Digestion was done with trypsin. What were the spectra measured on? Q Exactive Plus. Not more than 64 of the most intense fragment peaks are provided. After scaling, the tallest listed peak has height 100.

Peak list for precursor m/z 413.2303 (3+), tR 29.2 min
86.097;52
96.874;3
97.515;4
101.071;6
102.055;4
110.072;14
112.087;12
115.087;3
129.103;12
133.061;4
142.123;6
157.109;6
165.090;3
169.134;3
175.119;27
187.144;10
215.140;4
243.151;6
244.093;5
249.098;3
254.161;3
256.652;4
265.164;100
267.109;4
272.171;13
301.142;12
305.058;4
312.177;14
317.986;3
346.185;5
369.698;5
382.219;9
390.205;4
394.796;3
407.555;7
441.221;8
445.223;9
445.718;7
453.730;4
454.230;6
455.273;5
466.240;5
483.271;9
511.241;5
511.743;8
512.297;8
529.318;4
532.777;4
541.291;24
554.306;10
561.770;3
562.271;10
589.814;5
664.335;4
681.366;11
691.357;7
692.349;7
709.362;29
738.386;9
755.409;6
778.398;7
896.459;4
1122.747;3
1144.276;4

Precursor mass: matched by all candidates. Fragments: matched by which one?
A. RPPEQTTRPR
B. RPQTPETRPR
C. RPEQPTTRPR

RPQTPETRPR, labeled B. Counting the matched b and y ions gives 7 for A, 10 for B and 7 for C.

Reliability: 99%
Fragment annotation: 265.16 (y4^2+); 709.36 (b6); 175.12 (y1); 541.29 (y9^2+); 272.17 (y2); 112.09 (Imm-R-NH3); 681.37 (a6); 382.22 (b3); 738.39 (y6-NH3); 483.27 (b4); 512.30 (y4-NH3); 691.36 (b6-H2O); 407.56 (prec-NH3^3+); 157.11 (y1-H2O); 755.41 (y6); 101.07 (Imm-Q); 369.70 (y6-NH3^2+); 466.24 (b4-NH3); 455.27 (a4); 102.06 (Imm-E); 256.65 (y4-NH3^2+); 532.78 (y9-NH3^2+); 529.32 (y4); 254.16 (b2)